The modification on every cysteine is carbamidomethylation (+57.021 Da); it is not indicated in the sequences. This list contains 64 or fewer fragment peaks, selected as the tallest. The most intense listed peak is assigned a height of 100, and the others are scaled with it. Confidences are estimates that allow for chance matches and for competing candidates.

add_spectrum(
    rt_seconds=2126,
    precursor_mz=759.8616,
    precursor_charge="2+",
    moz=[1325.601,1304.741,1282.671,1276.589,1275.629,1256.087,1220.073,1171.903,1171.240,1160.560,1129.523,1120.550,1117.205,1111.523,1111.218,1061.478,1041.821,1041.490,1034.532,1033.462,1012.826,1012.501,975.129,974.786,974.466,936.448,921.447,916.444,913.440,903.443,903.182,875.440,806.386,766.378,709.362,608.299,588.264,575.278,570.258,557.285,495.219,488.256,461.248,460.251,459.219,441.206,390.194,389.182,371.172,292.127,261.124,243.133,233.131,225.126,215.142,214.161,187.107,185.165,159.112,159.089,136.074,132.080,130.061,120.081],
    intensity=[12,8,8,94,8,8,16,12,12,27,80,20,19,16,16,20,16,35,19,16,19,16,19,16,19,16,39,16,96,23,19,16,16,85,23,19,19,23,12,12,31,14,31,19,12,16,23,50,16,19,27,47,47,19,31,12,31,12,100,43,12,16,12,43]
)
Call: ELFSEFGTITSCK
P(correct): 99%
Alternatives: nothing close
PTMs: only the fixed ones
Chemical formula: C67H103N15O23S
Theoretical neutral mass: 1517.7072 Da
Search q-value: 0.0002
From protein: Polyadenylate-binding protein (CEY00_Acc11782, A0A2R6R3C3)
Position in protein: 336-348
Order not shown by the fragments: E1-L2, S4-E5, T10-K13
Ion assignments:
imm F 120.081
a2 215.142
b2-H2O 225.126
b2 243.133
b4-H2O 459.219
y4 495.219
b5-H2O 588.264
y5 608.299
y6 709.362
y7 766.378
y8 913.440
y10-H2O 1111.523
y10 1129.523
y11 1276.589

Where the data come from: The analysed material came from Actinidia chinensis. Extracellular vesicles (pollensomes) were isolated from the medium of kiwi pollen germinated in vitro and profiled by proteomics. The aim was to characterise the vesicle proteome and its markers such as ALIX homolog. Recorded for this sample: material: extracellular vesicles from pollen; treatment: germinated pollen; medium: germination medium (10% sucrose, boric acid, calcium nitrate). Protein digestion was performed with trypsin. The spectra were recorded on TripleTOF 6600.